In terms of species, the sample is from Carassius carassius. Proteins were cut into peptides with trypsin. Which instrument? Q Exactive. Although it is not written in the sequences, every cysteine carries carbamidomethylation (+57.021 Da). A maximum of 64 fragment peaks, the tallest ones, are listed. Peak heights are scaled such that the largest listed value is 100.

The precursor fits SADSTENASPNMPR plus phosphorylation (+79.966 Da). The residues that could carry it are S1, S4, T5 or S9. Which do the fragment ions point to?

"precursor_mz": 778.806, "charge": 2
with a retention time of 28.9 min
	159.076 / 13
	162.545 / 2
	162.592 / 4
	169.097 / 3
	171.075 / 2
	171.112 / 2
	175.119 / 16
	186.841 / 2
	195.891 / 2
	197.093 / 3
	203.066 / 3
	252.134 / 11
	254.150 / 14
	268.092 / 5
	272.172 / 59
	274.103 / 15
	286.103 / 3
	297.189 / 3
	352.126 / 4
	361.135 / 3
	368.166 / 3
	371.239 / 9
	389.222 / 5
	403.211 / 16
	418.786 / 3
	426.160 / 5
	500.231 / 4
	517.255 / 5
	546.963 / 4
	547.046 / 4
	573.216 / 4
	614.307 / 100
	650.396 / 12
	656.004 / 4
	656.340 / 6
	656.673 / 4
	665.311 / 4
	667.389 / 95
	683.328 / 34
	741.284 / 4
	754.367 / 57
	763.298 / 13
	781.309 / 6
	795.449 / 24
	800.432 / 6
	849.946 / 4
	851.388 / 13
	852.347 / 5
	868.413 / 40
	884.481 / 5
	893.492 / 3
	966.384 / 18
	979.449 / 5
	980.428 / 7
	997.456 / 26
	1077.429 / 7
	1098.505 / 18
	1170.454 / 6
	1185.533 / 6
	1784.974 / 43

S9 fits y6 at 781.309, y7 at 852.347 and y8 at 966.384; the alternative, T5, fails to. There is a fit between y6 at 781.309, y7 at 852.347 and y8 at 966.384 and S9, and none between y6 at 781.309, y7 at 852.347 and y8 at 966.384 and S4. S9 fits b2 at 159.076, b3 at 274.103 and y8 at 966.384; the alternative, S1, fails to. The answer is S9, corresponding to SADSTENAS(ph)PNMPR.

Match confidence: 0.99
Fragment annotation: 614.307 y5; 272.172 y2; 754.367 y7-H3PO4; 868.413 y8-H3PO4; 683.328 y6-H3PO4; 997.456 y9-H3PO4; 1098.505 y10-H3PO4; 966.384 y8; 175.119 y1; 403.211 y3; 274.103 b3; 159.076 b2; 763.298 y6-H2O; 781.309 y6; 1185.533 y11-H3PO4; 517.255 y4; 852.347 y7; 573.216 b6-H2O; 500.231 y4-NH3; 203.066 int DS; 361.135 b4